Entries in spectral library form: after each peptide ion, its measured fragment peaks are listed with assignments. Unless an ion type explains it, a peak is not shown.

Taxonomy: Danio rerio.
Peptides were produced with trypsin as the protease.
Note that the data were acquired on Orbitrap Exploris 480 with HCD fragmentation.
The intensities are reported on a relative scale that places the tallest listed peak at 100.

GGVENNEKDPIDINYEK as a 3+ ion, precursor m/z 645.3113
129.102 : 40 <y1-H2O>
130.086 : 13 <y1-NH3>
136.076 : 44 <Y immonium>
147.113 : 19 <y1>
214.119 : 26 <b3>
276.153 : 9 <y2>
326.171 : 11 <internal-DPI>
343.162 : 16 <b4>
439.221 : 12 <y3>
496.254 : 21 <y8 2+>
553.262 : 17 <y4>
666.344 : 24 <y5>
781.372 : 100 <y6>
796.380 : 15 <y13 2+>
852.402 : 10 <y14-NH3 2+>
860.915 : 10 <y14 2+>
926.399 : 16 <b9-NH3>
943.414 : 21 <b9>
991.511 : 51 <y8>
1106.530 : 19 <y9>
Match confidence: very strong